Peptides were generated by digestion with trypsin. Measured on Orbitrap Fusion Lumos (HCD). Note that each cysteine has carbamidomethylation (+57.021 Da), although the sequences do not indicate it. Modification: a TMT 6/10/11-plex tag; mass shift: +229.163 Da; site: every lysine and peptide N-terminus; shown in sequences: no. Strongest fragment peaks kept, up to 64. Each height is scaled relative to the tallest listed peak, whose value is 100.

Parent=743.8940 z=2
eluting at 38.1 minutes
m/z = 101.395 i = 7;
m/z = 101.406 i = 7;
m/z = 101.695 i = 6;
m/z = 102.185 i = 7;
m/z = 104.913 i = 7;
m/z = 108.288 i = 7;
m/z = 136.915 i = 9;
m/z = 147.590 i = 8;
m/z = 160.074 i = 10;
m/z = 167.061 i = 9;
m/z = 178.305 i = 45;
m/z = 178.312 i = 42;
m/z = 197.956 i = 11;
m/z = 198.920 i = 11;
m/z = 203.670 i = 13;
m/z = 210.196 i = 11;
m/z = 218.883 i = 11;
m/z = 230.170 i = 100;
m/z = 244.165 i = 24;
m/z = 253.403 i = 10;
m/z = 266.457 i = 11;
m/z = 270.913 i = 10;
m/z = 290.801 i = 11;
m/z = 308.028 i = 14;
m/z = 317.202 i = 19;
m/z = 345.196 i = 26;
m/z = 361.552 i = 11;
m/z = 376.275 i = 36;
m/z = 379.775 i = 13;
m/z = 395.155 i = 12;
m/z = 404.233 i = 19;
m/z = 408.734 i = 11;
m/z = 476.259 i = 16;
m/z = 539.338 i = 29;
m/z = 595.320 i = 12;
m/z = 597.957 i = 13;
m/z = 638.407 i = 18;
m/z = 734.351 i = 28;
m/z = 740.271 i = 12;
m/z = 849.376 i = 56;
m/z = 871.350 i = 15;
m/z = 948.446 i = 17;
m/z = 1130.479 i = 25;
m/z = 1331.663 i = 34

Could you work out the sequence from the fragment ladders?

For precursor m/z 743.8940 and charge 2+: neutral mass 1485.773 Da.

y ions: C-terminus first, starting mass water plus a proton (19.018):
y1 376.275: +357.257 = K(+229.16)
y2 539.338: +163.063 = Y
y3 638.407: +99.069 = V
What remains between the final y ion and the whole peptide (MH+)? 848.37 = a stretch that the mass alone does not identify

b ions read from the N-terminal end; the starting point is a proton (1.007):
b1 317.202: +316.195 = S with the terminal +229.16
b2 404.233: +87.031 = S
b? 734.351: +330.118 = a stretch that the mass alone does not identify
b? 849.376: +115.025 = D
b? 948.446: +99.070 = V
Step from the last b ion to MH+ less water: 520.32 = a gap (could be K(+229.16) + Y, in either order)

Combined: SS{330.118}DVYK. These steps give only the mass of each gap.

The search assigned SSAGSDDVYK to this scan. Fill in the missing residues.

AGSD accounts for the 330.118 gap (calc. 330.118).
Its calculated mass is 1485.772 Da, and the precursor gives 1485.773.

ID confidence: confident
Ions assigned:
m/z 230.170: tag ion
m/z 317.202: b(1)
m/z 376.275: y(1)
m/z 404.233: b(2)
m/z 539.338: y(2)
m/z 638.407: y(3)
m/z 734.351: b(6)
m/z 849.376: b(7)
m/z 948.446: b(8)